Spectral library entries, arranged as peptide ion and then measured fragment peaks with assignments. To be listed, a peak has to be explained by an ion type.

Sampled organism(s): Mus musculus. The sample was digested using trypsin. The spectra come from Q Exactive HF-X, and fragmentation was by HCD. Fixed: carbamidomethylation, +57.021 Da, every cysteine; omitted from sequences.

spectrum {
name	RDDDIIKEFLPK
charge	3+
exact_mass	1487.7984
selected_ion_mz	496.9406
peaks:
120.081 60% <imm(F)> | 129.102 100% <y1-H2O> | 130.087 13% <y1-NH3> | 147.113 35% <y1> |
226.156 22% <y2-H2O> | 244.166 81% <y2> | 387.158 11% <b3> | 493.252 14% <b8^2+> |
502.189 83% <b4> | 518.297 24% <internal-IKEF> | 566.785 16% <b9^2+> | 615.272 80% <b5> |
623.329 10% <b10^2+> | 633.366 18% <y5> | 728.356 62% <b6> | 761.453 43% <y6>
}
Confidence: 99%

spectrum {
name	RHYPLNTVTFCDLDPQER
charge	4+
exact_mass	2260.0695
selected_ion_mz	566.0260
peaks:
110.072 16% <imm(H)> | 120.081 97% <imm(F)> | 133.043 17% <imm(C(cam))> | 136.076 21% <imm(Y)> |
175.119 14% <y1> | 183.150 13% <internal-PL-CO> | 201.124 11% <internal-TV> | 211.144 11% <internal-PL> |
229.118 7% <b3^2+> | 265.141 23% <y4^2+> | 276.065 11% <internal-CD> | 391.208 7% <b6^2+> |
432.224 6% <y3> | 432.729 13% <b7-H2O^2+> | 441.732 17% <b7^2+> | 457.231 17% <b3> |
491.270 7% <b8^2+> | 529.274 100% <y4> | 532.786 34% <b9-H2O^2+> | 541.791 17% <b9^2+> |
606.319 8% <b10-H2O^2+> | 644.301 23% <y5> | 752.857 12% <b12^2+> | 757.385 6% <y6> |
872.413 9% <y7> | 981.532 9% <b8>
}
Confidence: 99%

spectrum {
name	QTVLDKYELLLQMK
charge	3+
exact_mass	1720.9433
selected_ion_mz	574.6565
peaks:
101.071 20% <a1> | 104.053 11% <imm(M)> | 129.102 61% <y1-H2O> | 136.076 100% <imm(Y)> |
147.113 23% <y1> | 212.104 12% <b2-H2O> | 278.154 16% <y2> | 389.186 11% <y3-NH3> |
406.212 15% <y3> | 519.296 35% <y4> | 539.284 15% <b5-H2O> | 568.652 30% <precursor-H2O^3+> |
583.338 11% <y9^2+> | 632.381 32% <y5> | 640.850 10% <y10^2+> | 697.394 16% <y11^2+> |
874.509 22% <y7> | 960.474 28% <b8-NH3> | 1037.574 14% <y8>
}
Confidence: 99%

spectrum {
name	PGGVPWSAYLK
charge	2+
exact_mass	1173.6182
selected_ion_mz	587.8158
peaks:
129.103 52% <y1-H2O> | 130.086 13% <y1-NH3> | 136.076 33% <imm(Y)> | 147.113 35% <y1> |
155.082 23% <b2> | 159.091 20% <imm(W)> | 212.103 53% <b3> | 260.195 16% <y2> |
283.177 100% <a4> | 311.172 42% <b4> | 581.325 10% <y5> | 605.269 10% <internal-PWSAY> |
864.463 79% <y7> | 1077.570 17% <y10>
}
Confidence: 99%